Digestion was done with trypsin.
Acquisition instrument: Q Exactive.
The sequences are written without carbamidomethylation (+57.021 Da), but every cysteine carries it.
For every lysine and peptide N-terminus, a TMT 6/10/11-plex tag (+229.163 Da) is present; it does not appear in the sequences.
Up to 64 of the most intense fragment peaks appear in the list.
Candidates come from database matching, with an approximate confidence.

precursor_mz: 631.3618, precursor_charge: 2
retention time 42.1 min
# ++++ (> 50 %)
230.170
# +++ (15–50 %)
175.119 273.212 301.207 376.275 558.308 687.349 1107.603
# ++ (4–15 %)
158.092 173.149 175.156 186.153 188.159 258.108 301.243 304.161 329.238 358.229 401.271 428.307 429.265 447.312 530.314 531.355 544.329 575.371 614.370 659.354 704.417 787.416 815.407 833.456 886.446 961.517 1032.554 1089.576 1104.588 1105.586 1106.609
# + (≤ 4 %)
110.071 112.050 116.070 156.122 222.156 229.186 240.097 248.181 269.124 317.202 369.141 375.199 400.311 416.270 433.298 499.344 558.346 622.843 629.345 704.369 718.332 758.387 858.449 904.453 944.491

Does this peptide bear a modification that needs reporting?
The answer is no.

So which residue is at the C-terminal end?
K, that is, lysine.

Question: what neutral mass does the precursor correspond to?
M = (m/z − 1.00728) × 2 = 1260.709 Da.

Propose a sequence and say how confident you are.
AQEEQAK
Certainty: 99%

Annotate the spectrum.
230.170 (tag ion); 376.275 (y1); 687.349 (b4); 301.207 (b1); 558.308 (b3); 273.212 (a1); 429.265 (b2); 815.407 (b5); 447.312 (y2); 530.314 (a3); 575.371 (y3); 401.271 (a2); 659.354 (a4); 833.456 (y5); 961.517 (y6); 704.417 (y4); 787.416 (a5); 886.446 (b6); 944.491 (y6-NH3); 558.346 (y3-NH3); 858.449 (a6); 622.843 (precursor-NH3(2+))